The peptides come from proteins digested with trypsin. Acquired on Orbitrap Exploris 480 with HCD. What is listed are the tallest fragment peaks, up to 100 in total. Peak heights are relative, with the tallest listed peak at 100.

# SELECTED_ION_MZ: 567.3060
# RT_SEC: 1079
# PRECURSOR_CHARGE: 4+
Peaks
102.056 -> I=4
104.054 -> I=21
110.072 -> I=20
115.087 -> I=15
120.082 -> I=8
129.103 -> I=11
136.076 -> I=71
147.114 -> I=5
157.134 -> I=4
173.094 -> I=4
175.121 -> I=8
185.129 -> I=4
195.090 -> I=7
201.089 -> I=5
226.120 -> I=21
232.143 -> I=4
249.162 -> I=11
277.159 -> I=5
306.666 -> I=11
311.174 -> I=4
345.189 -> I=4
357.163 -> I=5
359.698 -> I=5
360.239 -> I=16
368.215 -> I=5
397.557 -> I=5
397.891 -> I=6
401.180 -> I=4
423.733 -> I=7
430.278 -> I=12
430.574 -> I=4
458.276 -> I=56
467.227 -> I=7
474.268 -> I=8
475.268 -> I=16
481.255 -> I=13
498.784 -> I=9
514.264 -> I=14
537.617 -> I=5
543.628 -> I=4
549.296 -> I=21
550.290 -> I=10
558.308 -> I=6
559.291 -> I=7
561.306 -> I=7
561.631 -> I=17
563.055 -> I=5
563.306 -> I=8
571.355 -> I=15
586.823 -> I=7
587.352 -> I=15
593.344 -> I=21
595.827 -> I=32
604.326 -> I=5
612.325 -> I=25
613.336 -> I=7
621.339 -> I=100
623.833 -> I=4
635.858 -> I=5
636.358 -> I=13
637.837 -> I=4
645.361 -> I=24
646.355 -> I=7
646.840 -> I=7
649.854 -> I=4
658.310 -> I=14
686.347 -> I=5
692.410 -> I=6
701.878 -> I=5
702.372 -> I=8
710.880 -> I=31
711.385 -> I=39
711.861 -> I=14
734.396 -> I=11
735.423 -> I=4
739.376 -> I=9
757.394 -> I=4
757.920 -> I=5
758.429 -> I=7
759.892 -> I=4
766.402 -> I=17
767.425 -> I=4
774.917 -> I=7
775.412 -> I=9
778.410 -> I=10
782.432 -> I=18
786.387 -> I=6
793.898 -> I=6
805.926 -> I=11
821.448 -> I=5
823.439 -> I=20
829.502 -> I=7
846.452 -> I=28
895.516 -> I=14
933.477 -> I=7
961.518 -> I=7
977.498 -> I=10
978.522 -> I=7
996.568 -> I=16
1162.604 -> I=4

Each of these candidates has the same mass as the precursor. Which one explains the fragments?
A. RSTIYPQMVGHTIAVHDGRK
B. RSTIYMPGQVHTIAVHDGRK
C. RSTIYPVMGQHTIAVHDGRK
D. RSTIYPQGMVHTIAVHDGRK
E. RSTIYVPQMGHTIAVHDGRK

Candidate A: RSTIYPQMVGHTIAVHDGRK.

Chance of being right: 0.99
Peak identities: 147.11 -> y1 | 360.24 -> y3 | 475.27 -> y4 | 612.33 -> y5 | 306.67 -> y5++ | 711.39 -> y6 | 782.43 -> y7 | 895.52 -> y8 | 996.57 -> y9 | 498.78 -> y9++ | 595.83 -> y11++ | 397.56 -> y11+++ | 645.36 -> y12++ | 430.57 -> y12+++ | 710.88 -> y13++ | 774.92 -> y14++ | 823.44 -> y15++ | 549.30 -> y15+++ | 961.52 -> y17++ | 345.19 -> b3 | 458.28 -> b4 | 621.34 -> b5 | 311.17 -> b5++ | 359.70 -> b6++ | 846.45 -> b7 | 423.73 -> b7++ | 977.50 -> b8 | 686.35 -> b12++ | 778.41 -> b14++ | 129.10 -> y1-H2O | 558.31 -> y10-H2O++ | 586.82 -> y11-H2O++ | 636.36 -> y12-H2O++ | 701.88 -> y13-H2O++ | 702.37 -> y13-NH3++ | 766.40 -> y14-NH3++ | 430.28 -> a4 | 593.34 -> a5 | 563.06 -> precursor-NH3++++ | 157.13 -> internal-IA-CO | 185.13 -> internal-IA | 195.09 -> internal-GH | 226.12 -> internal-PQ | 249.16 -> internal-IY-CO | 277.16 -> internal-IY | 357.16 -> internal-PQM | 104.05 -> imm(M) | 110.07 -> imm(H) | 136.08 -> imm(Y) | 397.89 -> y11+++ iso1 | 563.31 -> precursor-NH3++++ iso1 | 775.41 -> y14++ iso1
Looks chimeric with: REDLPQMNKLEVAR (3+, m/z 566.97): 175.12 -> y1 | 401.18 -> b3 | 474.27 -> y4 | 514.26 -> b4 | 587.35 -> y5 | 739.38 -> b6